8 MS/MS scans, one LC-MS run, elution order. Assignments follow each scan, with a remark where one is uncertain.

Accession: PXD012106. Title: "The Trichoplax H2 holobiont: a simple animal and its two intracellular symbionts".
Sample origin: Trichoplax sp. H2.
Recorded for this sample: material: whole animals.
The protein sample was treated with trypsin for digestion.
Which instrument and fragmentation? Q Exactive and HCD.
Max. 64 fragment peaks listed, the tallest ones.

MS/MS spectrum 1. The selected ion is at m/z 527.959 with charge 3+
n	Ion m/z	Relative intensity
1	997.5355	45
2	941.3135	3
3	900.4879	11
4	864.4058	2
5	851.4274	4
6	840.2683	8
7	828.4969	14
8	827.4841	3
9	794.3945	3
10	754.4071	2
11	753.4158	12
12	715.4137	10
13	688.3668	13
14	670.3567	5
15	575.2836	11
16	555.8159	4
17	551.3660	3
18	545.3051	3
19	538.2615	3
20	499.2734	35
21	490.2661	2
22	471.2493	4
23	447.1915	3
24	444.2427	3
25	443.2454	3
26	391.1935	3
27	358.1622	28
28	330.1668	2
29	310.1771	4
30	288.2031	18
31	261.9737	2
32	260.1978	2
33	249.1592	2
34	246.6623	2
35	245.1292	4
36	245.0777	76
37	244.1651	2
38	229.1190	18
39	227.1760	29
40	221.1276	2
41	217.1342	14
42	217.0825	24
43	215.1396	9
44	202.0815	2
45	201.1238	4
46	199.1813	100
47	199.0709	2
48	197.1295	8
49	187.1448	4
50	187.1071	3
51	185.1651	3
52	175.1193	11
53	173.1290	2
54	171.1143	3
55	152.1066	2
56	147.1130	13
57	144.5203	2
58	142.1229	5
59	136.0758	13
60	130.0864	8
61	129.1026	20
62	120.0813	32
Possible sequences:
1) LLDEIPFSDKIYK as its M+1 isotope - secure
Mods: none
Bond coverage: 7 of 12
Source protein: Proteasome subunit alpha type (TRIADDRAFT_50866, B3S7Z4)
Labelled peaks: 147.1130 (y1+), 310.1771 (y2+), 753.4158 (y6+), 900.4879 (y7+), 997.5355 (y8+), 499.2734 (y8++), 555.8159 (y9++), 227.1760 (b2+), 471.2493 (b4+), 129.1026 (y1-H2O+), 130.0864 (y1-NH3+), 490.2661 (y8-H2O++), 199.1813 (a2+), 201.1238 (int. LD-CO), 217.0825 (int. DE-CO), 217.1342 (int. PF-CO), 229.1190 (int. LD), 245.0777 (int. DE), 245.1292 (int. PF), 358.1622 (int. LDE), 447.1915 (int. PFSD), 575.2836 (int. PFSDK), 688.3668 (int. PFSDKI), 120.0813 (imm F), 136.0758 (imm Y)

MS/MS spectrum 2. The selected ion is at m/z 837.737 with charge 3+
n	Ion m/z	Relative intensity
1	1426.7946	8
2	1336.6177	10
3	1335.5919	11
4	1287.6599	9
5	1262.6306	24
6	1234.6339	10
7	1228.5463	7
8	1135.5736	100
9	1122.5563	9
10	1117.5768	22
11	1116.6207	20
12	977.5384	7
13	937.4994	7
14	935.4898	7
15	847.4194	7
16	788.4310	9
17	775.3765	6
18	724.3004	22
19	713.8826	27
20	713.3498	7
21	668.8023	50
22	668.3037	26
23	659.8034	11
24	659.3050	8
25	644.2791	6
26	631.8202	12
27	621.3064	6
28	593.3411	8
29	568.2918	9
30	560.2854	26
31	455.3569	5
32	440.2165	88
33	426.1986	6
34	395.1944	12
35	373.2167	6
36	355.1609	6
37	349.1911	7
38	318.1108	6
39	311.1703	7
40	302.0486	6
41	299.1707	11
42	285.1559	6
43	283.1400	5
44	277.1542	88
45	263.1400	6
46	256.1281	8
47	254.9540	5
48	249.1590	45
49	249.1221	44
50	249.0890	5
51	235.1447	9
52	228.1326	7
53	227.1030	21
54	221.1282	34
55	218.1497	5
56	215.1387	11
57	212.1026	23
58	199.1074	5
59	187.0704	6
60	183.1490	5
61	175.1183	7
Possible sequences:
1) AINPEAGFFGVAPGTSM[Oxidation]ATNPNAMK as its M+2 isotope - uncertain
Labelled peaks: 349.1911 (y3+), 560.2854 (y5+), 775.3765 (y7+), 1335.5919 (y13+), 668.3037 (y13++), 299.1707 (b3+), 659.3050 (y13-H2O++), 659.8034 (y13-H2O++ 13C), 668.8023 (y13++ 13C)

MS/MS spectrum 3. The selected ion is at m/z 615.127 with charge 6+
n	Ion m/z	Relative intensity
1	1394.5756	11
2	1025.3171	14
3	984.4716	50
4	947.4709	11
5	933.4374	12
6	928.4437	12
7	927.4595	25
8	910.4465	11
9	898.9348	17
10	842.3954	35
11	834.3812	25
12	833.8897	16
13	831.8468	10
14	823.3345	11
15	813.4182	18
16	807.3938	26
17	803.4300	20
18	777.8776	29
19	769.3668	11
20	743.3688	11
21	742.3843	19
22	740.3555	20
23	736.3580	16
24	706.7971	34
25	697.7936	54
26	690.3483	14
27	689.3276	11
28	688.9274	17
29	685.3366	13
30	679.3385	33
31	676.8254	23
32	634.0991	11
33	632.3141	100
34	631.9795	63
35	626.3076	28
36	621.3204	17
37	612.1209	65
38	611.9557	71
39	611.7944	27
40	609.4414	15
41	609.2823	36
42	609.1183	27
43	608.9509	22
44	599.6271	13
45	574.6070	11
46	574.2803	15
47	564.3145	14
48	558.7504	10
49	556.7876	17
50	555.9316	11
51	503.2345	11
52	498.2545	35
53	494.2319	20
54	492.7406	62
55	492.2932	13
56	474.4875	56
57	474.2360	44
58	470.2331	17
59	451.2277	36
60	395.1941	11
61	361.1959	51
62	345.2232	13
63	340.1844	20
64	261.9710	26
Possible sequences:
1) EDFKDRVDEYDYSKPLEGQQEKPFNQHWR as its M+2 isotope - secure
Mods: none
Bond coverage: 14 of 28
Source protein: Succinate dehydrogenase [ubiquinone] flavoprotein subunit, mitochondrial (TRIADDRAFT_38520, B3SD21)
Labelled peaks: 361.1959 (y2+), 498.2545 (y3+), 626.3076 (y4+), 740.3555 (y5+), 984.4716 (y7+), 492.7406 (y7++), 556.7876 (y8++), 685.3366 (y10++), 777.8776 (y12++), 842.3954 (y13++), 898.9348 (y14++), 599.6271 (y14+++), 947.4709 (y15++), 631.9795 (y15+++), 503.2345 (b8++), 706.7971 (b11++), 831.8468 (b13++), 609.2823 (y4-NH3+), 676.8254 (y10-NH3++), 769.3668 (y12-NH3++), 833.8897 (y13-NH3++), 494.2319 (b8-H2O++), 558.7504 (b9-H2O++), 1394.5756 (b11-H2O+), 697.7936 (b11-H2O++), 823.3345 (b13-NH3++), 611.7944 (precursor-H2O^6), 611.9557 (precursor-NH3^6), 340.1844 (int. PLE), 612.1209 (precursor-NH3^6 13C), 632.3141 (y15+++ 13C)

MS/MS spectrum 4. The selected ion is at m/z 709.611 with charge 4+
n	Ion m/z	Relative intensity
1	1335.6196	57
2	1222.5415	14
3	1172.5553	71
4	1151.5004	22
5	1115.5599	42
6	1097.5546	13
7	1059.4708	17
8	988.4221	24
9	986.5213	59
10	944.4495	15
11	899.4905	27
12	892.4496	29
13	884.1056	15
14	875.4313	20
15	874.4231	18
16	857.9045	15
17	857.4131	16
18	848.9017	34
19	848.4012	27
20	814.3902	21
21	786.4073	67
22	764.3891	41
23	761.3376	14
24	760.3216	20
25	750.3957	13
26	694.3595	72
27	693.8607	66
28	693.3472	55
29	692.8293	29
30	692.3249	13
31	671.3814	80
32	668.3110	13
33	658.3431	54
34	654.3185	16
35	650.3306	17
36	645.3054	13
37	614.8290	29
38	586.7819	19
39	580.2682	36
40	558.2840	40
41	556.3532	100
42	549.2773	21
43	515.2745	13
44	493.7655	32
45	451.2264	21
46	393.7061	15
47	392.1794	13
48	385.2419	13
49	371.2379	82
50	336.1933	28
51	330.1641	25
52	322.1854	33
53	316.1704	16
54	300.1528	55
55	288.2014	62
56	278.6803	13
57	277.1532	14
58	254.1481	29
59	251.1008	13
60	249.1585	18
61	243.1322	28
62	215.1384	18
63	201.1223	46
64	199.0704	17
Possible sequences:
1) LADLMERDIDYLASLESLDN[Deamidated]GKPVR as its M+1 isotope - probable
Mods: deamidation on N20
Bond coverage: 16 of 24
Source protein: Aldehyde dehydrogenase domain-containing protein (TRIADDRAFT_37388, B3RSM8)
Labelled peaks: 371.2379 (y3+), 556.3532 (y5+), 278.6803 (y5++), 671.3814 (y6+), 336.1933 (y6++), 786.4073 (y7+), 393.7061 (y7++), 899.4905 (y8+), 986.5213 (y9+), 493.7655 (y9++), 1115.5599 (y10+), 558.2840 (y10++), 614.8290 (y11++), 658.3431 (y12++), 693.8607 (y13++), 750.3957 (y14++), 764.3891 (y20+++), 884.1056 (y23+++), 300.1528 (b3+), 944.4495 (b8+), 1172.5553 (b10+), 586.7819 (b10++), 1335.6196 (b11+), 668.3110 (b11++), 1097.5546 (y10-H2O+), 549.2773 (y10-H2O++), 201.1223 (int. SL), 215.1384 (int. LE-CO), 243.1322 (int. LE), 249.1585 (int. YL-CO), 277.1532 (int. YL), 330.1641 (int. SLE), 385.2419 (int. LASL), 392.1794 (int. IDY), 694.3595 (y13++ 13C)

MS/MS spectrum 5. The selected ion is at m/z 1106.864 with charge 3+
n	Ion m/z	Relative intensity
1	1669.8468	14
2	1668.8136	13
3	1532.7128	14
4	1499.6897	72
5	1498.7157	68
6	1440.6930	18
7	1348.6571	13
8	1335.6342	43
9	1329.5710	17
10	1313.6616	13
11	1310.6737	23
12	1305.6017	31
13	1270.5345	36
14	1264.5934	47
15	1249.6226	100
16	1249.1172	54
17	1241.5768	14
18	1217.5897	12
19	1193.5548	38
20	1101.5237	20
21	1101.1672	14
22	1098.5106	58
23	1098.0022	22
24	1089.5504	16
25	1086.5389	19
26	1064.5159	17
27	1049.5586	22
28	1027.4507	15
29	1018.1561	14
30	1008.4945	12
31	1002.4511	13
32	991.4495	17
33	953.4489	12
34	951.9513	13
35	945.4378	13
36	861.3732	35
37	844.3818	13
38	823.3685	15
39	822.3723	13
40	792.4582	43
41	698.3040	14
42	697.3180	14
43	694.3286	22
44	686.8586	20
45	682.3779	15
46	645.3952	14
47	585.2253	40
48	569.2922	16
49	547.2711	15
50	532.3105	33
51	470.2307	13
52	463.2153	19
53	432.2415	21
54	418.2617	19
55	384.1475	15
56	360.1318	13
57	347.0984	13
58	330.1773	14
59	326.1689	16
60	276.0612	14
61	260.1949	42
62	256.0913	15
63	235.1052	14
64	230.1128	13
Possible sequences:
1) FSLDC[Carbamidomethyl]AQPVEDKIM[Oxidation]DIEN[Deamidated]FEQFLNGTIK - probable
Mods: carbamidomethylation on C5, oxidation on M14 and deamidation on N18
Bond coverage: 13 of 27
Source protein: Large ribosomal subunit protein eL22 (TRIADDRAFT_18459, B3RI65)
Labelled peaks: 260.1949 (y2+), 418.2617 (y4+), 532.3105 (y5+), 645.3952 (y6+), 792.4582 (y7+), 1049.5586 (y9+), 1440.6930 (y12+), 1668.8136 (y14+), 1086.5389 (y18++), 1249.1172 (y21++), 1348.6571 (y23++), 235.1052 (b2+), 463.2153 (b4+), 330.1773 (b3-H2O+), 1101.1672 (precursor-NH3+++), 326.1689 (int. PVE), 347.0984 (int. DC[Carbamidomethyl]A), 360.1318 (int. C[Carbamidomethyl]AQ), 569.2922 (int. PVEDK), 682.3779 (int. PVEDKI), 1249.6226 (y21++ 13C)

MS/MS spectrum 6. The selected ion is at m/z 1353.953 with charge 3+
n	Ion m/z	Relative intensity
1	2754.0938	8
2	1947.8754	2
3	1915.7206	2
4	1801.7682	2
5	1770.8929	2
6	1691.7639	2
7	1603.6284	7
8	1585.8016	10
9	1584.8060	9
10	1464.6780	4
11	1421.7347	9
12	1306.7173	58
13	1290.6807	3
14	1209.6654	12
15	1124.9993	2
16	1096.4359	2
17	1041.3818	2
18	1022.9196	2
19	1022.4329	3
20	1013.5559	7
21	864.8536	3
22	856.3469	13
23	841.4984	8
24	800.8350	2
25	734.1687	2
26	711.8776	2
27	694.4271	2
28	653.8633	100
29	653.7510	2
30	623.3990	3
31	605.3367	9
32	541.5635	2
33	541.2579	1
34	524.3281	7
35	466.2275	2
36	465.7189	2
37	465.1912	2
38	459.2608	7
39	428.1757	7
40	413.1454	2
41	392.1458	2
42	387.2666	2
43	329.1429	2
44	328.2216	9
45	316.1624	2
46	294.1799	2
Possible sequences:
1) C[Pyro-carbamidomethyl]ATPSENLFSC[Carbamidomethyl]HTDPVDEFVSVYDPPVGDFAVHVIR - outside chance
Labelled peaks: 387.2666 (y3+), 524.3281 (y4+), 623.3990 (y5+), 694.4271 (y6+), 841.4984 (y7+), 1013.5559 (y9+), 1209.6654 (y11+), 605.3367 (y11++), 1306.7173 (y12+), 653.8633 (y12++), 1421.7347 (y13+), 1584.8060 (y14+), 1770.8929 (y16+), 413.1454 (b4+), 856.3469 (b8+), 1603.6284 (b14+), 2754.0938 (b24+), 294.1799 (int. PPV), 428.1757 (int. PSEN), 465.1912 (int. SVYD), 466.2275 (int. PPVGD), 541.2579 (int. PSENL), 1585.8016 (y14+ 13C)

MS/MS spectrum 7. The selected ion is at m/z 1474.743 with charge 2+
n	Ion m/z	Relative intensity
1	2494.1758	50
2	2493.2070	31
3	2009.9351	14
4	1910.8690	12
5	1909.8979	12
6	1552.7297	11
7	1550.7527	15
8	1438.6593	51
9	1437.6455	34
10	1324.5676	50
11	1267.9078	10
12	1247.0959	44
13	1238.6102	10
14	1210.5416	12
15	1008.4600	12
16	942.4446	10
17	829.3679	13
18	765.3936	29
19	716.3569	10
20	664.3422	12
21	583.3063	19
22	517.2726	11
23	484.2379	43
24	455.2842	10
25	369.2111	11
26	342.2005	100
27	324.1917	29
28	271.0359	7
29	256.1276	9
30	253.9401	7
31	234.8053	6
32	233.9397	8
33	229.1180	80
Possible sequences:
1) EVLLPTGLDVMDLLLNSDQDTFENVR as its M+2 isotope - probable
Mods: none
Bond coverage: 12 of 25
Source protein: Fatty acid synthase (TRIADDRAFT_60668, B3S920)
Labelled peaks: 517.2726 (y4+), 664.3422 (y5+), 765.3936 (y6+), 1008.4600 (y8+), 1210.5416 (y10+), 1324.5676 (y11+), 1437.6455 (y12+), 1550.7527 (y13+), 1909.8979 (y16+), 229.1180 (b2+), 342.2005 (b3+), 455.2842 (b4+), 324.1917 (b3-H2O+), 256.1276 (int. PTG), 369.2111 (int. LPTG), 484.2379 (int. PTGLD), 583.3063 (int. PTGLDV), 1438.6593 (y12+ 13C)

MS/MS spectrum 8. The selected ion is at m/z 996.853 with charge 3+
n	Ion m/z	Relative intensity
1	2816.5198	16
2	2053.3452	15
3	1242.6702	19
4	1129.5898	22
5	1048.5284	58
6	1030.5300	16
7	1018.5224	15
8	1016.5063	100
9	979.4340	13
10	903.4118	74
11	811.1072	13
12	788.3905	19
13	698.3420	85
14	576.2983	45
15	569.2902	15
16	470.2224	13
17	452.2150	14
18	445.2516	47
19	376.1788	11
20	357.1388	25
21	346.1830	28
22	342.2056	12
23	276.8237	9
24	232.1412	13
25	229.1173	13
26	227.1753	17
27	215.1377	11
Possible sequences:
1) LLLDSMFEVPGSDIVEIIIDEDVVNGR as its M+1 isotope - probable
Mods: none
Bond coverage: 10 of 26
Source protein: ClpX-type ZB domain-containing protein (TRIADDRAFT_50037, B3RSC2)
Labelled peaks: 232.1412 (y2+), 346.1830 (y3+), 445.2516 (y4+), 788.3905 (y7+), 903.4118 (y8+), 452.2150 (y8++), 1016.5063 (y9+), 1129.5898 (y10+), 1242.6702 (y11+), 227.1753 (b2+), 1048.5284 (b9+), 1030.5300 (b9-H2O+), 229.1173 (int. LD), 342.2056 (int. LLD), 357.1388 (int. PGSD), 470.2224 (int. PGSDI), 569.2902 (int. PGSDIV)